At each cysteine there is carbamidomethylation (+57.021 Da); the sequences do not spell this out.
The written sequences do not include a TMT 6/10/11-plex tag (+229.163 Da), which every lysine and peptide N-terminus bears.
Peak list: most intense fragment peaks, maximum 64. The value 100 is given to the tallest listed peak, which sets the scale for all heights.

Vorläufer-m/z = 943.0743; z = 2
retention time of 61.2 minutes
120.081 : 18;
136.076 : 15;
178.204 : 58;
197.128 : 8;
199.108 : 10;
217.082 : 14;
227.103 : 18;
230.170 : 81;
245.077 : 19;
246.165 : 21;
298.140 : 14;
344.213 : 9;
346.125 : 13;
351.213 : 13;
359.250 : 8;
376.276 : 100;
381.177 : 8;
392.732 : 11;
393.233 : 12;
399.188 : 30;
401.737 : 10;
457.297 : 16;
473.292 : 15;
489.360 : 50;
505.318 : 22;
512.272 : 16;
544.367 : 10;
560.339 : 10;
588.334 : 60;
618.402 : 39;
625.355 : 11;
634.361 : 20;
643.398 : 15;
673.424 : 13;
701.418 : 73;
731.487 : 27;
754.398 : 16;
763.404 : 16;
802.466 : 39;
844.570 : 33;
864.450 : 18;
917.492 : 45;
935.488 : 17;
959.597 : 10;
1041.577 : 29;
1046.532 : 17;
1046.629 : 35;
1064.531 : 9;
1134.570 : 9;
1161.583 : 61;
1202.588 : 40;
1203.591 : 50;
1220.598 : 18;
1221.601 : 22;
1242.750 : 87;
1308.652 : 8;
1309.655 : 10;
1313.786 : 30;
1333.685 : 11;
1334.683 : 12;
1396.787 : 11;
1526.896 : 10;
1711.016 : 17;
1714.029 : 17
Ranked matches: unidentified
Measured neutral mass: 1884.134 Da

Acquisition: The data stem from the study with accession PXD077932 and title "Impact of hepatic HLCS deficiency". The sample under study is from Mus musculus. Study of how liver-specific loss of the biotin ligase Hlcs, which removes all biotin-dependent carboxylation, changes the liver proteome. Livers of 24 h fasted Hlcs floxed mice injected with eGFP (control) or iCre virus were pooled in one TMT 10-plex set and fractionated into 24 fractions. Experimental condition: run type: fraction series; material: liver; genotype: Hlcs floxed; time: 24 h fasted; tmt mix: eGFP-injected control and iCre-injected Hlcs liver knockout; fraction: 1. Protease for the digest: trypsin. Spectra were acquired by HCD fragmentation; the instrument was Orbitrap Fusion Lumos.